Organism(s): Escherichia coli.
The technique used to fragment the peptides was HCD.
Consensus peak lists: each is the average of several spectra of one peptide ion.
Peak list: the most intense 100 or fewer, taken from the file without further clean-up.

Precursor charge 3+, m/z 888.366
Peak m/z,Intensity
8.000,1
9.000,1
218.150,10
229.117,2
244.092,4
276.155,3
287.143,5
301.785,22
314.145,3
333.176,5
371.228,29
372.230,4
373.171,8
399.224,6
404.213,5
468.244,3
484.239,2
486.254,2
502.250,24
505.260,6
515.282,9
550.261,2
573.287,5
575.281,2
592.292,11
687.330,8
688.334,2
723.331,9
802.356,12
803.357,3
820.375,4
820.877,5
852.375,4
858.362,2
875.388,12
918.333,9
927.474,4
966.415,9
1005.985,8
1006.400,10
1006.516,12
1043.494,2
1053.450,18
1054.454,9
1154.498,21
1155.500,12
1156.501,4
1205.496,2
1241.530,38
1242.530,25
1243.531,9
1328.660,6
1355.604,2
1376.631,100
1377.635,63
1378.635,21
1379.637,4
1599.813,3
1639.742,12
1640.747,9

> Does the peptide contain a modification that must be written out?
Yes, modified as follows: phosphorylation on S3 and phosphorylation on Y5.

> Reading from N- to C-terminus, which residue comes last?
That is lysine (K).

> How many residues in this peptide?
23 residues long.

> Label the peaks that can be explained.
218.150 = y2 +AK | 333.176 = y3 +D | 404.213 = y4 +A | 505.260 = y5 +T | 592.292 = y6 +S | 723.331 = y7 +M | 852.375 = y8 +E | 966.415 = y9 +N | 1053.450 = y10 +S | 1154.498 = y11 +T | 1241.530 = y12 +S | 1639.742 = y16 | 820.375 = y16 2+ | 229.117 = b2 +VE | 371.228 = internal-EKI | 373.171 = internal-GDIS | 399.224 = internal-IGDI | 372.230 = internal-EKI 13C | 820.877 = y16 2+ 13C | 1054.454 = y10 13C | 1155.500 = y11 13C | 1156.501 = y11 13C2 | 1242.530 = y12 13C | 1243.531 = y12 13C2 | 1640.747 = y16 13C

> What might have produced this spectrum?
VES[Phospho]QY[Phospho]EKIGDISTSNEMSTADAK - 0.90

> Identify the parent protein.
Uncharacterized protein YahO (yahO, P75694), residues 33 to 55.

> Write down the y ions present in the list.
y2, y3, y4, y5, y6, y7, y8, y9, y10, y11, y12 and y16.